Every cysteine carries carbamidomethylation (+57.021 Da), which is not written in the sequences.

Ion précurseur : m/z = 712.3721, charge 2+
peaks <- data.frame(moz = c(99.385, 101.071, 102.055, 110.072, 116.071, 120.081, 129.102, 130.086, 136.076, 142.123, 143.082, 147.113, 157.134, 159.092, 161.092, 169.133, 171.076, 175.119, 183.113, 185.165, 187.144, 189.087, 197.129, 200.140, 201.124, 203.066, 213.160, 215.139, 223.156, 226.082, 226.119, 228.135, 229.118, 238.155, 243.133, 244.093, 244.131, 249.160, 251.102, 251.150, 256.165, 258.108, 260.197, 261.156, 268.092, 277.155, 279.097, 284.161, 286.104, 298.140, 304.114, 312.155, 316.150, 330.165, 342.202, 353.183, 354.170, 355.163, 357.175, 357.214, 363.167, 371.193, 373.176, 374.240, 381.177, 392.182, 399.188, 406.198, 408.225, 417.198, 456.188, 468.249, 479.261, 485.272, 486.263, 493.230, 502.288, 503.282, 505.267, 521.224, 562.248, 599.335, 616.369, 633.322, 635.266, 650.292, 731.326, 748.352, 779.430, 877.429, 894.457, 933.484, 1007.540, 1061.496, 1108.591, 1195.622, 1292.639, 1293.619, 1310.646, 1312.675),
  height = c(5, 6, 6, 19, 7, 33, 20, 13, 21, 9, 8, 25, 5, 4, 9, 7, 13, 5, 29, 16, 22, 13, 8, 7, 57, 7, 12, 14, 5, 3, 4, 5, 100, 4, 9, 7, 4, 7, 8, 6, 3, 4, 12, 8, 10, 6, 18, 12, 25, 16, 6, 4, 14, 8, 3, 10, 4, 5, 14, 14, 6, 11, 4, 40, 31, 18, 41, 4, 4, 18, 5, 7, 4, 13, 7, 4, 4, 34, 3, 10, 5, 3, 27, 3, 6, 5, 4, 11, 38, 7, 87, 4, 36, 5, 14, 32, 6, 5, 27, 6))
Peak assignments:
immonium E: 102.055
y(1)-H2O+: 129.102
y(1)-NH3+: 130.086
immonium Y: 136.076
y(1)+: 147.113
int ST-CO: 161.092
int ST-H2O: 171.076
int TI-CO: 187.144
int ST: 189.087
int TI-H2O: 197.129
int NL-CO: 200.140
a(2)+: 201.124
int DS: 203.066
int TI: 215.139
int EN-H2O: 226.082
int NL: 228.135
b(2)+: 229.118
int LE: 243.133
int EN: 244.093
int YL-CO: 249.160
int DY-CO: 251.102
y(2)+: 260.197
int YL: 277.155
int DY: 279.097
int DST-H2O: 286.104
b(3)-H2O+: 298.140
int DST: 304.114
int TID-H2O: 312.155
b(3)+: 316.150
int TID: 330.165
int LEN: 357.175
y(3)-NH3+: 357.214
y(3)+: 374.240
int IDY: 392.182
b(4)-H2O+: 399.188
int YLE: 406.198
b(4)+: 417.198
y(4)-H2O+: 485.272
int TIDY: 493.230
y(4)+: 503.282
int IDYL: 505.267
int DYLE: 521.224
y(5)-NH3+: 599.335
y(5)+: 616.369
y(6)+: 779.430
y(7)-NH3+: 877.429
y(7)+: 894.457
y(8)+: 1007.540
y(9)+: 1108.591
y(10)+: 1195.622
y(11)-H2O+: 1292.639
y(11)-NH3+: 1293.619
y(11)+: 1310.646
Matches: {"IDSTIDYLENLK": 0.99}
Modifications: none
Elemental formula: C63H102N14O23
Theoretical neutral mass: 1422.7242 Da
Mass error: +3.8 ppm
Intensity explained: 72%
Bonds covered: 11 of 11
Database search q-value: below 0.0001
Measured neutral mass: 1422.730 Da
Residues whose order the peaks leave open: none

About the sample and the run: The runs appear to be proteomic (1 µg total) injections of what may be sand samples, possibly extracted with acetic acid. They fall into two groups (e1 and e2) with three runs each. Enzyme used for proteolysis: trypsin. Fragmentation method: HCD.